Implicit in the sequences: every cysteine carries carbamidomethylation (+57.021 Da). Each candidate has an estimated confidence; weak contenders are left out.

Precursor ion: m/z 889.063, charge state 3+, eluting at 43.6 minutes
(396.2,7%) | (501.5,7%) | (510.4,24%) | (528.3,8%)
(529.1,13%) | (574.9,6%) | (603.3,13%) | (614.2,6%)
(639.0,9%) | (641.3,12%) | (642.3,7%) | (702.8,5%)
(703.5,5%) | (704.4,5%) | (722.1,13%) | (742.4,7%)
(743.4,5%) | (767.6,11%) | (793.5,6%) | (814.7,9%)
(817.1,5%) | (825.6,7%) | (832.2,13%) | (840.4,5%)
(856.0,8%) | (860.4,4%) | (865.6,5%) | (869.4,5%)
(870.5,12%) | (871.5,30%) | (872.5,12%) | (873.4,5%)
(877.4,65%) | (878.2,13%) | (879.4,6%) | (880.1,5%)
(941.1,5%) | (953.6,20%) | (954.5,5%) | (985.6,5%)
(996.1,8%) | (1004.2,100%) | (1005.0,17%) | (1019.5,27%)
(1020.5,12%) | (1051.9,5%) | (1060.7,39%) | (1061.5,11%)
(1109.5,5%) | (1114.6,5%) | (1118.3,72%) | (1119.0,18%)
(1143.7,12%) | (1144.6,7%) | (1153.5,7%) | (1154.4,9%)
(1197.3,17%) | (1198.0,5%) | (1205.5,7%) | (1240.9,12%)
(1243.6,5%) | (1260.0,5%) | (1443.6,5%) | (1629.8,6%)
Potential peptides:
  QGSSADITNEEEQAGEPETSKDQSK	very strong
Elemental formula: C105H169N31O50
Intensity explained: 58%
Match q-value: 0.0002
Organism: Magallana gigas
Measured neutral mass: 2664.167 Da
Peak assignments: 1004.2 is y18++, 1118.3 is y20++, 1060.7 is y19++, 1019.5 is y9, 510.4 is y9++, 953.6 is y17++, 1197.3 is y22++, 832.2 is y15++, 529.1 is b6-NH3, 603.3 is y11++, 722.1 is b14-H2O++, 1143.7 is b22-H2O++, 1240.9 is y23++, 1020.5 is y9 isotope, 641.3 is b7-H2O, 767.6 is y14++, 639.0 is y12++, 528.3 is b6-H2O, 1153.5 is y21++, 1205.5 is y11, 742.4 is b8-H2O, 574.9 is y10++, 793.5 is y7, 1114.6 is b11-H2O, 1443.6 is b14-NH3, 985.6 is b10-H2O, 1243.6 is b12-H2O, 702.8 is y13++

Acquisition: Derived from Magallana gigas. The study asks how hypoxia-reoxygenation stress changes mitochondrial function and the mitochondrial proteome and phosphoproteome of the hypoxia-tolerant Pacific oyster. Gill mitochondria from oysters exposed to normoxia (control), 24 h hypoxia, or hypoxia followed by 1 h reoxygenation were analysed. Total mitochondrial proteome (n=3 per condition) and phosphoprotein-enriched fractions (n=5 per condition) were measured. Conditions of this sample: material: gill mitochondria; extract: phosphoprotein-enriched mitochondrial proteins. Enzyme used for proteolysis: trypsin. Fragmented using CID. Expect fragment mass errors of up to 0.5 m/z.